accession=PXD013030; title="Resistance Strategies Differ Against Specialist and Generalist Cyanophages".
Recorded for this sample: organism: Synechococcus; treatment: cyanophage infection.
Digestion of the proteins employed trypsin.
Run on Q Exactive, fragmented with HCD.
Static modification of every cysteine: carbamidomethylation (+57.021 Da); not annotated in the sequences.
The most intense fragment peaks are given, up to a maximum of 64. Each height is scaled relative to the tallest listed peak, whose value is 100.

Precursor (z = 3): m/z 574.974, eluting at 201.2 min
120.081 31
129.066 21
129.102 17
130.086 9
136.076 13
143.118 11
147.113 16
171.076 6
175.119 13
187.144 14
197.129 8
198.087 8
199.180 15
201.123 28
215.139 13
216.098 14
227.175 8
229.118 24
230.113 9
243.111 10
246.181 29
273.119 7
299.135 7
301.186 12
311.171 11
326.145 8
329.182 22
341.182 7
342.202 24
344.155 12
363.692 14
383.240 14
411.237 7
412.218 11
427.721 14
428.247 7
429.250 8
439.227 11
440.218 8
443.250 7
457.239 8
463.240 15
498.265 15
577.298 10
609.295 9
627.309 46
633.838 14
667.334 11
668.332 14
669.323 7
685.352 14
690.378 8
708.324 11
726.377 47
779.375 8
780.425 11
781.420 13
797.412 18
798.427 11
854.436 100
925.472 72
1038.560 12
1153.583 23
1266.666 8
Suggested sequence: AGNTLLDIAGAVEDHVK
How sure: 99%
Modified residues: none; Cleavages seen: 15 of 16; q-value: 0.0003; Observed mass: 1721.900 Da; Order not fixed by the main ion series: A1-G2
Ions assigned: b2 (129.066), y1-H2O (129.102), y1-NH3 (130.086), y1 (147.113), internal-TL-CO (187.144), internal-TL-H2O (197.129), internal-NT-H2O (198.087), internal-LL-CO (199.180), internal-LD-CO (201.123), internal-TL (215.139), internal-NT (216.098), internal-LL (227.175), internal-LD (229.118), b3 (243.111), y2 (246.181), internal-GNT (273.119), internal-NTL-H2O (311.171), b4-H2O (326.145), internal-NTL (329.182), internal-LLD (342.202), b4 (344.155), y6++ (363.692), y3 (383.240), y8++ (427.721), b5-H2O (439.227), b5-NH3 (440.218), internal-TLLD (443.250), b5 (457.239), y9++ (463.240), y4 (498.265), y11++ (577.298), y5-H2O (609.295), y5 (627.309), y12++ (633.838), b7-H2O (667.334), b7 (685.352), y13++ (690.378), y6 (726.377), b8-H2O (780.425), y7 (797.412), b8 (798.427), y8 (854.436), y9 (925.472), y10 (1038.560), y11 (1153.583), y12 (1266.666)